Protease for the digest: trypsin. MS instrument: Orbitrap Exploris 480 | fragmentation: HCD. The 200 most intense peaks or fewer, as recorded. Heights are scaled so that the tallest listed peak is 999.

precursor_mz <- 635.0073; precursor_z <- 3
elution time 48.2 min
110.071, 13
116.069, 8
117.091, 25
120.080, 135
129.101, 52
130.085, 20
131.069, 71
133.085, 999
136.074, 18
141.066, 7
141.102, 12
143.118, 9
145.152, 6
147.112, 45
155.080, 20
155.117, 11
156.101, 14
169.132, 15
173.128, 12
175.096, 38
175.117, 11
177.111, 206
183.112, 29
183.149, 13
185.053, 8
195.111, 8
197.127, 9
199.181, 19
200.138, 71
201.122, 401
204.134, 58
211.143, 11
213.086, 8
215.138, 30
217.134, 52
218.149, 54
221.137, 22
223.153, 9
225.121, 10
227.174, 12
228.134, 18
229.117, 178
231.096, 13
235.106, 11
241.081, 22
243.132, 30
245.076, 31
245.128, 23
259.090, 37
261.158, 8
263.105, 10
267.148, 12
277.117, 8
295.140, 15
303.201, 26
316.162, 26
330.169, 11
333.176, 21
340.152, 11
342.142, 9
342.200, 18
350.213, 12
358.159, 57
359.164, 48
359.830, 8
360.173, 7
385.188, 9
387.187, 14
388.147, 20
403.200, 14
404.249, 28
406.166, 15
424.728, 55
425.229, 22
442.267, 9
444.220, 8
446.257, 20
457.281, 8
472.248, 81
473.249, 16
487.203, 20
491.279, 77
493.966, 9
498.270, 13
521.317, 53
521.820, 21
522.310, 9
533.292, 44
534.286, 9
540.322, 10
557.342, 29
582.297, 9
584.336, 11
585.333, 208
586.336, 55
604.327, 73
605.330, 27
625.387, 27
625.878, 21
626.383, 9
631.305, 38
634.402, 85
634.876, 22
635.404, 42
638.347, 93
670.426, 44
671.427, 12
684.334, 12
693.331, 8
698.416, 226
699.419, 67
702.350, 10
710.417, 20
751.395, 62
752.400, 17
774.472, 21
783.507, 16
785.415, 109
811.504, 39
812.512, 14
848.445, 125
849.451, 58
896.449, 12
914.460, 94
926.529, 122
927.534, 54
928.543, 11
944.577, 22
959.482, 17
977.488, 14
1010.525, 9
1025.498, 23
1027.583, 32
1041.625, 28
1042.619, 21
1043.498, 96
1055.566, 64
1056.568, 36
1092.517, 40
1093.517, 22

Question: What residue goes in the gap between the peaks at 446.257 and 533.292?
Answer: Subtraction gives 87.035, which matches the residue mass of serine (S) (87.032).

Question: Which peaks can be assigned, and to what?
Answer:
  147.11 y1 +K
  218.15 y2 +A
  333.18 y3 +D
  446.26 y4 +L
  533.29 y5 +S
  267.15 y5 2+
  604.33 y6 +A
  751.40 y7 +F
  848.45 y8 +P
  424.73 y8 2+
  977.49 y9 +E
  1092.52 y10 +D
  472.25 b4
  585.33 b5 +I
  698.42 b6 +L
  811.50 b7 +L
  926.53 b8 +D
  1055.57 b9 +E
  129.10 y1-H2O
  130.09 y1-NH3
  200.14 y2-H2O
  201.12 y2-NH3
  959.48 y9-H2O
  342.14 b3-NH3
  557.34 a5
  670.43 a6
  783.51 a7
  316.16 internal-PFA
  340.15 internal-LDE-H2O
  342.20 internal-DII
  358.16 internal-LDE
  387.19 internal-ASLD
  631.31 internal-PFASLD
  120.08 imm. F
  425.23 y8 2+ M+1
  473.25 b4 M+1
  586.34 b5 M+1
  605.33 y6 M+1
  671.43 a6 M+1
  699.42 b6 M+1
  752.40 y7 M+1
  812.51 b7 M+1
  849.45 y8 M+1
  927.53 b8 M+1
  928.54 b8 M+2
  1056.57 b9 M+1
  1093.52 y10 M+1

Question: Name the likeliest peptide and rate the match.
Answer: RSDIILLDEPFASLDAK
Certainty: 0.99
Other contenders: none